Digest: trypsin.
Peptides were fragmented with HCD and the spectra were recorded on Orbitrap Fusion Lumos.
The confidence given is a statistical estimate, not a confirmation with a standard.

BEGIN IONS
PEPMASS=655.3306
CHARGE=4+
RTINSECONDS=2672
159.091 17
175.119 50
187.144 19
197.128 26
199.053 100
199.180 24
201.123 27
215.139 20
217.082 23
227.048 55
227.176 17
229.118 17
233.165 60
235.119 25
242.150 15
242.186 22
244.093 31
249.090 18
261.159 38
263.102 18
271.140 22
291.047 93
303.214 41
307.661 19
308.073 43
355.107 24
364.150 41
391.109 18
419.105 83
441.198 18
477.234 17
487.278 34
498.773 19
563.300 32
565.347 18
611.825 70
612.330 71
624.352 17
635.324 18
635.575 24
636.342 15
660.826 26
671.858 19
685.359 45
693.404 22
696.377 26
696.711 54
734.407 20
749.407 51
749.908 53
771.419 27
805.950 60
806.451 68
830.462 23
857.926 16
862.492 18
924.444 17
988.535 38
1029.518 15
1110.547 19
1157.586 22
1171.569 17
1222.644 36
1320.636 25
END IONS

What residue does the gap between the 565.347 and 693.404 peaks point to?
Gap: 128.057 | Match: glutamine (Q) | Residue mass: 128.059

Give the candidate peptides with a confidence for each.
#1 C[+39.9949]M[+15.9949]QLTDFILKFPHSAHQKYVR, 90%

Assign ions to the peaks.
291.05 b(2) | 419.11 b(3) | 612.33 y(10)^2 iso1 | 611.83 y(10)^2 | 806.45 y(13)^2 iso1 | 805.95 y(13)^2 | 227.05 b(2)-CH4SO | 696.71 y(17)^3 iso1 | 749.91 y(12)^2 iso1 | 749.41 y(12)^2 | 175.12 y(1) | 685.36 y(11)^2 | 364.15 internal TDF | 988.54 y(8) | 1222.64 y(10) | 563.30 y(9)^2 | 696.38 y(17)^3 | 355.11 b(3)-CH4SO | 830.46 y(6) | 693.40 y(5) | 391.11 a(3) | 862.49 y(14)^2 | 565.35 y(4) | 477.23 internal LTDF | 624.35 y(15)^3

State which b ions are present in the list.
b2 and b3.

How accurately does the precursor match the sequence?
Theoretical m/z = 655.3306, thus error = 0.0 ppm.

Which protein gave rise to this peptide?
Large ribosomal subunit protein eL14 (RPL14, P50914), residues 54 to 74.

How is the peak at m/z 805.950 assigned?
It is y(13)^2 at m/z 805.950: the last 13 residues (LKFPHSAHQKYVR), charge 2+.